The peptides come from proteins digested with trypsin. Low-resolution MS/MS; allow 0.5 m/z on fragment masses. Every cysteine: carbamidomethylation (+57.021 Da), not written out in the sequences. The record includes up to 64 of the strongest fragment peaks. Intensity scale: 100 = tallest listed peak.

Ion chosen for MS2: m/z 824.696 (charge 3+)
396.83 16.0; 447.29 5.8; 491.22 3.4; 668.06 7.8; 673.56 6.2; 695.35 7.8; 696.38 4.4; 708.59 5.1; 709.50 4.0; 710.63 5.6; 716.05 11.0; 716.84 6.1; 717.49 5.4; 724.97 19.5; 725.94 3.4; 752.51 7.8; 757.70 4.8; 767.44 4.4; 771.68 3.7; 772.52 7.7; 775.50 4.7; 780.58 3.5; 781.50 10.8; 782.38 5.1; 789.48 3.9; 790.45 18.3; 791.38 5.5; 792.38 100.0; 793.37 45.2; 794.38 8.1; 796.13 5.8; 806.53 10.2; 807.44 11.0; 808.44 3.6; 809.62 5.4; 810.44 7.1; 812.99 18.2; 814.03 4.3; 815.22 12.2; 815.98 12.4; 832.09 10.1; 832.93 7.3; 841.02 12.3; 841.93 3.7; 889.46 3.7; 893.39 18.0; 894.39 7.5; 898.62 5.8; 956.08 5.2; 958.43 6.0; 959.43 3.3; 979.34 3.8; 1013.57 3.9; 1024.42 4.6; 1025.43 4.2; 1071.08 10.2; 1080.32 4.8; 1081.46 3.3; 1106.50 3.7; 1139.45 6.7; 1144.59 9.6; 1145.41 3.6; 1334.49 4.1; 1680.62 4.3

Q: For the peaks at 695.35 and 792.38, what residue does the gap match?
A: Between the peaks lies a gap of 97.03, matching proline (P), for which the residue mass is 97.05.

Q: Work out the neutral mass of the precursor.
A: First m/z − 1.00728, then × 3: 2471.066 Da.

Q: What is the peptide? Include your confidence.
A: SPFDDDTGRDDLNMTPGFSQTR, probability 0.99

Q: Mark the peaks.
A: 396.83 [y7²⁺], 491.22 [y4], 695.35 [y6], 696.38 [y6 M+1], 716.05 [b13-H2O²⁺], 724.97 [b13²⁺], 781.50 [b14-H2O²⁺], 790.45 [b14²⁺], 792.38 [y7], 793.37 [y7 M+1], 807.44 [a8], 832.09 [b15-H2O²⁺], 841.02 [b15²⁺], 893.39 [y8], 894.39 [y8 M+1], 898.62 [y16²⁺], 956.08 [y17²⁺], 1013.57 [y18²⁺], 1024.42 [y9], 1071.08 [y19²⁺], 1106.50 [b10], 1144.59 [y20²⁺], 1334.49 [b12], 1680.62 [b15]

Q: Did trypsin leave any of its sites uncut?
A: Total missed: 1 (after R9).

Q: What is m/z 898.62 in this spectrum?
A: It is y16²⁺ at m/z 898.62: the last 16 residues (TGRDDLNMTPGFSQTR), charge 2+.